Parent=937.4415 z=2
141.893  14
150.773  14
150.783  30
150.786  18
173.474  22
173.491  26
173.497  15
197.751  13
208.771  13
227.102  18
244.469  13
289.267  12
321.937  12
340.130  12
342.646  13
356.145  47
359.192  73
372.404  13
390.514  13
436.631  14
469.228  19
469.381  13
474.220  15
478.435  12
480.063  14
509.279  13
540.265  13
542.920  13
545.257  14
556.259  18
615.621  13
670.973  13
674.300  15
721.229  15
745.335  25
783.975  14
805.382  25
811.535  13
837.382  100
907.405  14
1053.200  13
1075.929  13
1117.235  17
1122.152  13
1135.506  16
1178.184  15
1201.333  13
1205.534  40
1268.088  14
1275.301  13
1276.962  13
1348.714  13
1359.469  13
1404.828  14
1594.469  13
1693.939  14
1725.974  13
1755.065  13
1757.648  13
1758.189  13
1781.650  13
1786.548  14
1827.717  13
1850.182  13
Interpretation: LSPEEIAEM(ox)IAEADPDK [firm, 99%]
Theoretical neutral mass: 1872.8663 Da
Cleavages seen: 8 of 16
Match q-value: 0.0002
Protein: EF-hand domain-containing protein (CHLRE_03g150300v5, A8J2Q0)
Stretches of unproven order: L1-S2, P3-E5, A7-I10, P15-K17
Marked peaks:
internal PEE: 356.145
y3: 359.192
internal PEEI: 469.228
y4: 474.220
internal PEEIA: 540.265
y5: 545.257
b5: 556.259
y6: 674.300
y7: 745.335
y15-CH4SO++: 805.382
y15++: 837.382
y11: 1205.534

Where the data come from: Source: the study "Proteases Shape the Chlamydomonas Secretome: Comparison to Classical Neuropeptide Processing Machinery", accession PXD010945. Organism(s): Chlamydomonas reinhardtii. Sample conditions: material: soluble secretome of mating gametes; extract: SDS-PAGE gel slice, tryptic digest. Digestion was done with trypsin. Spectra were acquired on Orbitrap Fusion.